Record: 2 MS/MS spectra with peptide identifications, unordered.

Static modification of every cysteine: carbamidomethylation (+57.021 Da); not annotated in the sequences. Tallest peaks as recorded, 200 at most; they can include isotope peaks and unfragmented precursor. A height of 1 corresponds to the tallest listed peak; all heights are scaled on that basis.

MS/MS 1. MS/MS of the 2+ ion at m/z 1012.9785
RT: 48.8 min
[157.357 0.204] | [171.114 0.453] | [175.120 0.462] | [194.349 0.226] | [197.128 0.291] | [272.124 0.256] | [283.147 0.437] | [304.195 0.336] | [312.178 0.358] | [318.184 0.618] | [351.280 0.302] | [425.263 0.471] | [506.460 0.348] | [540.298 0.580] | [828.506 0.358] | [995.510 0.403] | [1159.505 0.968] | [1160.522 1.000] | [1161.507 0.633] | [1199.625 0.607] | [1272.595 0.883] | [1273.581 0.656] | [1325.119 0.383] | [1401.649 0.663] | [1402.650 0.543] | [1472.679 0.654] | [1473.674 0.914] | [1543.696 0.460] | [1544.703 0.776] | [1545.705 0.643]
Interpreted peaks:
171.114,b(2)
175.120,y(1)
272.124,int. AAE
312.178,y(2)
318.184,b(3)
425.263,y(3)
540.298,y(4)
1159.505,y(9)
1272.595,y(10)
1401.649,y(11)
1402.650,y(11) isotope
1472.679,y(12)
1473.674,y(12) isotope
1543.696,y(13)
1544.703,y(13) isotope
1545.705,y(13) 2nd isotope
Leading candidate: AVFYAAEICCGLEDLHR picked at isotope +1
How sure: high, 99%
Matched intensity: 61%

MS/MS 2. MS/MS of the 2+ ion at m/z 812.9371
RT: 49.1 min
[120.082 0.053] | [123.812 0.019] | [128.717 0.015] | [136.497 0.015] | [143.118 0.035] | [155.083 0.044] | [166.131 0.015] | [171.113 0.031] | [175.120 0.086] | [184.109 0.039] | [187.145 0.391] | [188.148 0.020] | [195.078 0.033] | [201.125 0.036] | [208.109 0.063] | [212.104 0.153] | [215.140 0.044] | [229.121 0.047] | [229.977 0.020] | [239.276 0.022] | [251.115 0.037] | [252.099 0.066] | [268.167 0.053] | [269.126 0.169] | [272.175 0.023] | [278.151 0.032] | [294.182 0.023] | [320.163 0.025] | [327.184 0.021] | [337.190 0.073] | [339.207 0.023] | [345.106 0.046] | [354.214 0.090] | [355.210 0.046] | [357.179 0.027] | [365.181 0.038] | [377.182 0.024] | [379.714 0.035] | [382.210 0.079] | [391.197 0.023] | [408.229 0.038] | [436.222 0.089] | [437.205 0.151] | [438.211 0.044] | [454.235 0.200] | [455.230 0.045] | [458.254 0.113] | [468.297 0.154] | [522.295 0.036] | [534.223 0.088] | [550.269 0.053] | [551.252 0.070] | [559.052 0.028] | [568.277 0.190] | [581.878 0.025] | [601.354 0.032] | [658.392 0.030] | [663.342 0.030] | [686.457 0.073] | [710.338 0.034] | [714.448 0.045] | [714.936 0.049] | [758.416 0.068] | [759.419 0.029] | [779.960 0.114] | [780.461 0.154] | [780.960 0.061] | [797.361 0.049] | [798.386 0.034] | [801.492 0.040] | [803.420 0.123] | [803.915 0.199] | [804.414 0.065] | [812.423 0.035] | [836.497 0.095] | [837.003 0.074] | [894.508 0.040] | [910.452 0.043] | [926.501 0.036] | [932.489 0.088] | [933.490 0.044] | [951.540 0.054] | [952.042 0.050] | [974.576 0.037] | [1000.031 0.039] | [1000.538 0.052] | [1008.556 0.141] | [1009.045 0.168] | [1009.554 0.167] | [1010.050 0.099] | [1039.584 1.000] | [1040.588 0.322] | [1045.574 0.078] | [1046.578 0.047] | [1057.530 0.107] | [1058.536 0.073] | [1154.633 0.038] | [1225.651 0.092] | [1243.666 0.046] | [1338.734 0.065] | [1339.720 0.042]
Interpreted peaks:
120.082,Imm-F
175.120,y(1)
208.109,b(2)-18
272.175,y(2)
339.207,b(3)
436.222,b(4)-18
437.205,b(4)-17
438.211,b(4)-17 isotope
454.235,b(4)
458.254,y(3)
710.338,y(5)
797.361,y(6)
803.420,prec-18^2
803.915,prec-17^2
804.414,prec-17^2 isotope
812.423,prec^2
910.452,y(7)
1057.530,y(8)
1058.536,y(8) isotope
Leading candidate: QPIDIFLSHDWPR picked at isotope +1
How sure: fairly high, 90%
Matched intensity: 20%

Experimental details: The digestion used trypsin. Data were collected on Q Exactive.